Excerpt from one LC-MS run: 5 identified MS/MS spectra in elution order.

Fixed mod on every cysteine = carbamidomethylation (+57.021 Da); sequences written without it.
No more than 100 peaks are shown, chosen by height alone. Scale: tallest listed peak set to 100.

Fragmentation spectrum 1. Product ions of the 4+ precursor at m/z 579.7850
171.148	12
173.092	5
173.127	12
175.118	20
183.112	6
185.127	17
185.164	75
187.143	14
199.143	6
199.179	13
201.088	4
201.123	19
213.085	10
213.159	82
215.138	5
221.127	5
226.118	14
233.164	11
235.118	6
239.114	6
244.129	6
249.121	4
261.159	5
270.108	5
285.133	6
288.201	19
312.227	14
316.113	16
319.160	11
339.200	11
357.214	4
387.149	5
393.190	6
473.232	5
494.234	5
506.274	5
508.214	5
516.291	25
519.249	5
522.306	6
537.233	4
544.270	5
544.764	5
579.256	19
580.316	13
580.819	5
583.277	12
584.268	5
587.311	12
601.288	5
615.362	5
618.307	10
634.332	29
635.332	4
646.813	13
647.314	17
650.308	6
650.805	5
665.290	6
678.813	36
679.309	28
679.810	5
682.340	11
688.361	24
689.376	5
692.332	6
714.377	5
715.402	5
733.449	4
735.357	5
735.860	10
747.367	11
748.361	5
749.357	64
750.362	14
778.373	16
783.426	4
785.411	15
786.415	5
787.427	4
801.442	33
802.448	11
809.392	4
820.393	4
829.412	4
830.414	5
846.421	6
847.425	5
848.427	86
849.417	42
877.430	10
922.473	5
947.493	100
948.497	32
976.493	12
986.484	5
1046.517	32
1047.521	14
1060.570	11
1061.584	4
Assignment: LAAEDVTFIGPDTHAIQAM(+15.99)GDK (confidence 90%)
Modifications: oxidation on M19
Calculated monoisotopic mass: 2315.1104 Da
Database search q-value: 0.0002
Protein match: Propionyl-CoA carboxylase alpha chain, mitochondrial (Pcca, Q91ZA3)
Matched peaks: 185.127 = b2, 244.129 = y2-H2O, 319.160 = y3, 473.232 = y5-CH4SO, 537.233 = y5, 544.270 = y10 2+, 618.307 = y12-CH4SO 2+, 646.813 = y13-CH4SO 2+, 647.314 = y13-CH4SO 2+ isotope, 650.308 = y12 2+, 650.805 = y12 2+ isotope, 665.290 = y6, 678.813 = y13 2+, 679.309 = y13 2+ isotope, 679.810 = y13 2+ 2nd isotope, 682.340 = b7-H2O, 714.377 = y7-CH4SO, 735.357 = y14 2+, 778.373 = y7, 785.411 = y8-CH4SO, 786.415 = y8-CH4SO isotope, 829.412 = b8-H2O, 849.417 = y8, 922.473 = y9-CH4SO, 986.484 = y9

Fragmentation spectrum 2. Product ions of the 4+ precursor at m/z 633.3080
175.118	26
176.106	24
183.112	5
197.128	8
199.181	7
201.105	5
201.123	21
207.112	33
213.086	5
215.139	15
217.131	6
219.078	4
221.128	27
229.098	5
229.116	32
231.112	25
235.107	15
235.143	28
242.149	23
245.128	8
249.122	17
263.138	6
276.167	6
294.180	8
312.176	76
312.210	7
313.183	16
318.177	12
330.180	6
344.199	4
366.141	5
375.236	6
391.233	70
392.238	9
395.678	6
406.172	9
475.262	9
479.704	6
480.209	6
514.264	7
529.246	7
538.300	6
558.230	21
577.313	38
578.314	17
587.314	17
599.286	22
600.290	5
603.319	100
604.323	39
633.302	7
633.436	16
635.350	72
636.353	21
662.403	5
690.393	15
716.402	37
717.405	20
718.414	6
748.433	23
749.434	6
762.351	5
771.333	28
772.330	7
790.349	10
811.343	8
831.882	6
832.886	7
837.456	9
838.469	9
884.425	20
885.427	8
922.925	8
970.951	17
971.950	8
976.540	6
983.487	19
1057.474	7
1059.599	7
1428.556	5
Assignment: FTVELPDCSLTHFVLGDATDHR (confidence 90%)
Modifications: only the fixed ones
Calculated monoisotopic mass: 2529.1958 Da
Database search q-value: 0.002
Protein match: UMP-CMP kinase 2, mitochondrial (Cmpk2, Q3U5Q7)
Matched peaks: 175.118 = y1, 221.128 = a2, 231.112 = b2-H2O, 249.122 = b2, 312.176 = y2, 330.180 = b3-H2O, 599.286 = y5, 600.290 = y5 isotope, 633.302 = p 4+, 771.333 = y7, 772.330 = y7 isotope, 884.425 = y8, 885.427 = y8 isotope, 970.951 = y17 2+, 983.487 = y9

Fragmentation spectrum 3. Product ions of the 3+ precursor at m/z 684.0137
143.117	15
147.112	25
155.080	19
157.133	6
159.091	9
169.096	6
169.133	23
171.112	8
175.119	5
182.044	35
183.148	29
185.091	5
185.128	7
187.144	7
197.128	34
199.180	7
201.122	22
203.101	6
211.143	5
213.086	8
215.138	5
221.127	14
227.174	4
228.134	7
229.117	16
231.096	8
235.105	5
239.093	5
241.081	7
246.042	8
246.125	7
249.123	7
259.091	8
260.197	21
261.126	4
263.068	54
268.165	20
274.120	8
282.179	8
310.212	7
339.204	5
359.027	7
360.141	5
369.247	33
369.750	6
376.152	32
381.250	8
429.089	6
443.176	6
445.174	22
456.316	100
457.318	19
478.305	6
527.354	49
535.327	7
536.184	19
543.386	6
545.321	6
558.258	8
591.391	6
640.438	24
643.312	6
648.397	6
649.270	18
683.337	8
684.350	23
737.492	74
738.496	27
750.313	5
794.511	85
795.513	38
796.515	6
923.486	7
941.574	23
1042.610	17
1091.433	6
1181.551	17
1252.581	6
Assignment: DM(+15.99)LCITEETFGPLAPVIK (confidence 99%)
Modifications: oxidation on M2
Calculated monoisotopic mass: 2049.0163 Da
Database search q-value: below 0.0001
Protein match: Succinate-semialdehyde dehydrogenase, mitochondrial (Aldh5a1, Q8BWF0)
Matched peaks: 147.112 = y1, 155.080 = internal GP, 157.133 = internal LA-CO, 169.096 = internal AP, 169.133 = internal PV-CO, 183.148 = internal PL-CO, 185.128 = internal LA, 187.144 = internal IT-CO, 197.128 = internal PV, 203.101 = internal TE-CO, 211.143 = internal PL, 213.086 = internal TE-H2O, 215.138 = internal IT, 221.127 = internal TF-CO, 231.096 = internal TE, 241.081 = internal EE-H2O, 246.125 = internal LC-CO, 249.123 = internal TF, 259.091 = internal EE, 260.197 = y2, 261.126 = internal M(+15.99)L, 263.068 = b2, 268.165 = internal GPL, 274.120 = internal LC, 282.179 = internal PLA, 310.212 = internal PVI, 339.204 = internal GPLA, 360.141 = internal TEE, 369.247 = y7 2+, 369.750 = y7 2+ isotope, 376.152 = b3, 381.250 = internal LAPV, 456.316 = y4, 457.318 = y4 isotope, 527.354 = y5, 536.184 = b4, 640.438 = y6, 649.270 = b5, 737.492 = y7, 738.496 = y7 isotope, 750.313 = b6, 794.511 = y8, 795.513 = y8 isotope, 796.515 = y8 2nd isotope, 941.574 = y9, 1042.610 = y10, 1091.433 = b9-H2O

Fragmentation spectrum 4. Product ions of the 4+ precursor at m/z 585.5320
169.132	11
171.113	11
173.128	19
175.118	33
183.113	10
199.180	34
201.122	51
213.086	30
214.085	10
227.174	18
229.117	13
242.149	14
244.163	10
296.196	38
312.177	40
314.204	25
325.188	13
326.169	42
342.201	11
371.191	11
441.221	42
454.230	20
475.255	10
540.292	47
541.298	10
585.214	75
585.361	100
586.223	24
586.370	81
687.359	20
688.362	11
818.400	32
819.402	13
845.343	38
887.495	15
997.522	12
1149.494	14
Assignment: ISLLLDPGSFM(+15.99)ESDMFVEHR (confidence 90%)
Modifications: oxidation on M11
Calculated monoisotopic mass: 2338.0974 Da
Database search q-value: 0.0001
Protein match: Propionyl-CoA carboxylase beta chain, mitochondrial (Pccb, Q99MN9)
Matched peaks: 173.128 = a2, 175.118 = y1, 183.113 = b2-H2O, 199.180 = internal LL-CO, 201.122 = b2, 213.086 = internal DP, 227.174 = internal LL, 229.117 = internal LD, 296.196 = b3-H2O, 312.177 = y2, 314.204 = b3, 326.169 = internal LDP, 342.201 = internal LLD, 441.221 = y3, 540.292 = y4, 541.298 = y4 isotope, 687.359 = y5, 688.362 = y5 isotope, 818.400 = y6, 819.402 = y6 isotope, 1149.494 = y9

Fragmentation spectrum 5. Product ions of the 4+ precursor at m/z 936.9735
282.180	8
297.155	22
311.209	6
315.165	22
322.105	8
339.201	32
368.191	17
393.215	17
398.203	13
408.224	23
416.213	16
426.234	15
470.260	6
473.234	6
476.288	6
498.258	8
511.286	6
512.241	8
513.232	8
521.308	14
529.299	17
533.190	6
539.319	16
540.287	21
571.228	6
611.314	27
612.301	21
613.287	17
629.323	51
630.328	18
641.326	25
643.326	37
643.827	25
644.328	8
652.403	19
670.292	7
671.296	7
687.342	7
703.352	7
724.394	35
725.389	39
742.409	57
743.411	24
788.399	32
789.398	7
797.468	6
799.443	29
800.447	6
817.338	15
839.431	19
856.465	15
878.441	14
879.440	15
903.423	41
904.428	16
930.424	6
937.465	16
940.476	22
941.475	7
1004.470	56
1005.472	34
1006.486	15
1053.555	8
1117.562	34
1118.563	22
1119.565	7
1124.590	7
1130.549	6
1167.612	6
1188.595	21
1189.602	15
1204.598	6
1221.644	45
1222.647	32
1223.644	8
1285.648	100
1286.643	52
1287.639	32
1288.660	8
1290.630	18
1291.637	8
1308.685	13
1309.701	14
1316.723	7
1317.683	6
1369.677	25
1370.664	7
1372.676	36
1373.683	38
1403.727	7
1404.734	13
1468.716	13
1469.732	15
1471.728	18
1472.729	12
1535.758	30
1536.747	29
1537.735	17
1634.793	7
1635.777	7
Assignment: NVTASGVIPQISLIM(+15.99)GPCAGGAVYSPALTDFTFM(+15.99)VK (confidence 90%)
Modifications: oxidation on M15 and oxidation on M34
Calculated monoisotopic mass: 3743.8613 Da
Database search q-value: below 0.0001
Protein match: Propionyl-CoA carboxylase beta chain, mitochondrial (Pccb, Q99MN9)
Matched peaks: 282.180 = internal PAL, 297.155 = b3-H2O, 315.165 = b3, 339.201 = internal IPQ, 368.191 = b4-H2O, 393.215 = y3, 426.234 = internal PQIS, 473.234 = b5, 476.288 = y4-CH4SO, 512.241 = b6-H2O, 513.232 = b6-NH3, 539.319 = internal PQISL, 540.287 = y4, 611.314 = b7-H2O, 612.301 = b7-NH3, 629.323 = b7, 630.328 = b7 isotope, 641.326 = y5, 643.326 = y11 2+, 643.827 = y11 2+ isotope, 644.328 = y11 2+ 2nd isotope, 652.403 = internal PQISLI, 724.394 = b8-H2O, 725.389 = b8-NH3, 742.409 = b8, 743.411 = b8 isotope, 788.399 = y6, 789.398 = y6 isotope, 839.431 = y7-CH4SO, 903.423 = y7, 904.428 = y7 isotope, 940.476 = y8-CH4SO, 941.475 = y8-CH4SO isotope, 1004.470 = y8, 1005.472 = y8 isotope, 1053.555 = y9-CH4SO, 1117.562 = y9, 1118.563 = y9 isotope, 1119.565 = y9 2nd isotope, 1124.590 = y10-CH4SO, 1188.595 = y10, 1189.602 = y10 isotope, 1221.644 = y11-CH4SO, 1222.647 = y11-CH4SO isotope, 1223.644 = y11-CH4SO 2nd isotope, 1285.648 = y11, 1286.643 = y11 isotope, 1287.639 = y11 2nd isotope, 1308.685 = y12-CH4SO, 1372.676 = y12, 1373.683 = y12 isotope, 1535.758 = y13, 1634.793 = y14

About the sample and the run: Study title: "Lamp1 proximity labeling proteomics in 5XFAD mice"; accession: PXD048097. The sample was sourced from Mus musculus. Cleavage enzyme: trypsin. Instrument: Q Exactive, HCD.